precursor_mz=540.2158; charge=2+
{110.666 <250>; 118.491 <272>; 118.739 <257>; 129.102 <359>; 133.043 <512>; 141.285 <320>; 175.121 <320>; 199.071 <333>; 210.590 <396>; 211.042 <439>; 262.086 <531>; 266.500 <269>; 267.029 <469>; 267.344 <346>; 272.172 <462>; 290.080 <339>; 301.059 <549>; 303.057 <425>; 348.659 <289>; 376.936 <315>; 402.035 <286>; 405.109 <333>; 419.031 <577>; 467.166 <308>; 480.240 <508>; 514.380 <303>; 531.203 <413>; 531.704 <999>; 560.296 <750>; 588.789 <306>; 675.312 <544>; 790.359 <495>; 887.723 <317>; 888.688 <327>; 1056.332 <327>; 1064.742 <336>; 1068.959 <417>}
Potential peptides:
1. C[+57.0215]EDDKC[+57.0215]PR (prob. 98%)
Modifications: carbamidomethylation on C1 and carbamidomethylation on C6 | Molecular formula: C40H66N14O17S2 | Error: -0.1 ppm | Intensity explained: 38% | Cleavages seen: 5 of 7 | Precursor neutral mass: 1078.417 Da | Residues the ladder does not order: C1-E2, K5-C6
Identified fragments:
531.704 parent-NH3²⁺
560.296 y_4
675.312 y_5
262.086 a_2
133.043 a_1
790.359 y_6
272.172 y_2
531.203 parent-H2O²⁺
290.080 b_2
405.109 b_3
175.121 y_1

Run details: Biological source: Marchantia polymorpha. The sample: run type: fraction series; material: thallus with rhizoids; pooled conditions: Tak-1, Tak-2, Mpfer-1, Mpmri-1; extract: strong cation exchange fractionation; fraction: SCX fraction 5. enzyme=trypsin. The instrument was Q Exactive Plus, and the fragmentation method was HCD.